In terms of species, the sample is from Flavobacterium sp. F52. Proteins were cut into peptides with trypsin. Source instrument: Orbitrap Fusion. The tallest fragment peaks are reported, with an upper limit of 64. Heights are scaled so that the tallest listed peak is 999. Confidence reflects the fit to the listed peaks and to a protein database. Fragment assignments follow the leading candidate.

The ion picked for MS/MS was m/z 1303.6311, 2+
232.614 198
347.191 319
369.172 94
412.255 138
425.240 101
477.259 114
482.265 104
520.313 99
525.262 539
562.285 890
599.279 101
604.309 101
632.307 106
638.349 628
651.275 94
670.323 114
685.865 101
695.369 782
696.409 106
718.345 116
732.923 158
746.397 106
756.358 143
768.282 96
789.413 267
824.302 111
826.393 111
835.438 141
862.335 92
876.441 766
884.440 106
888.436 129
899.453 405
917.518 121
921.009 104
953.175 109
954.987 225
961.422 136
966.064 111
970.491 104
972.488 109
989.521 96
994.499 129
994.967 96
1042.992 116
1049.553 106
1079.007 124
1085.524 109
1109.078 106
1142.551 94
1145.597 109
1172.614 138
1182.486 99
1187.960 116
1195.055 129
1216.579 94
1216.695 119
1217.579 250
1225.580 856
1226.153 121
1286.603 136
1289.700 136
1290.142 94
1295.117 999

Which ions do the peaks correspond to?
347.191 (y3+), 369.172 (int. PAEA), 525.262 (b6+), 562.285 (y5+), 638.349 (b7+), 695.369 (b8+), 789.413 (y7+), 876.441 (y8+), 899.453 (b10+), 970.491 (b11+), 972.488 (y9-NH3+), 989.521 (y9+), 1085.524 (b12+), 1145.597 (y11+), 1216.579 (b13+), 1225.580 (y24++), 1295.117 (parent-NH3++)

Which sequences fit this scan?
GVPAEALGGFADMMNGVISNLSQEAK
Confidence: 0.99

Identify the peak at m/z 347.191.
The peak at m/z 347.191 is assigned to y3+, which represents the last 3 residues (EAK), charge 1+.

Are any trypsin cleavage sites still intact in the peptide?
Count: 0.

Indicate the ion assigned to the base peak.
Peak m/z 1295.117 -> parent-NH3++: the whole peptide after loss of ammonia.

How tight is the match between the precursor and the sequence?
Referenced to the computed m/z of 1303.6331, the error is -1.5 ppm.